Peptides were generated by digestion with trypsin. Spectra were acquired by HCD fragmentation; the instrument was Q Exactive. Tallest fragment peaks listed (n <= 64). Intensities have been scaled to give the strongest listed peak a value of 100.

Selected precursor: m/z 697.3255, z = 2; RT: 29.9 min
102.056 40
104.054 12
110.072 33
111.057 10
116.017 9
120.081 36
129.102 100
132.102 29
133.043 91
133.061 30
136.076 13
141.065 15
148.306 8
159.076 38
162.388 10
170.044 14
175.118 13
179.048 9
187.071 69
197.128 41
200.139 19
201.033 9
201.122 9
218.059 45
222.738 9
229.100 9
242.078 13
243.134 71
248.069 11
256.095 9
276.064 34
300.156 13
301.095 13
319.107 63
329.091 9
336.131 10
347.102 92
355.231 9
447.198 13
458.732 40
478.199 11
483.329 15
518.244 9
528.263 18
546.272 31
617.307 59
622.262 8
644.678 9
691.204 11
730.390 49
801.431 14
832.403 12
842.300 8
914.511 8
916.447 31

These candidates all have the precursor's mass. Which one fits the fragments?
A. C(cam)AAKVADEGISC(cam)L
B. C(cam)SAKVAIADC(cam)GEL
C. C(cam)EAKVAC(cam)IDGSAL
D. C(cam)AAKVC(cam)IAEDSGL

B, C(cam)SAKVAIADC(cam)GEL.

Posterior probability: 0.99
Labelled peaks: 102.056 = imm E | 132.102 = y1 | 133.043 = a1 | 243.134 = y2-H2O | 248.069 = b2 | 300.156 = y3-H2O | 301.095 = b3-H2O | 319.107 = b3 | 347.102 = int. ADC(cam) | 355.231 = int. VAIA | 447.198 = b4 | 458.732 = b9^2 | 478.199 = y4 | 528.263 = b5-H2O | 546.272 = b5 | 617.307 = b6 | 730.390 = b7 | 801.431 = b8 | 916.447 = b9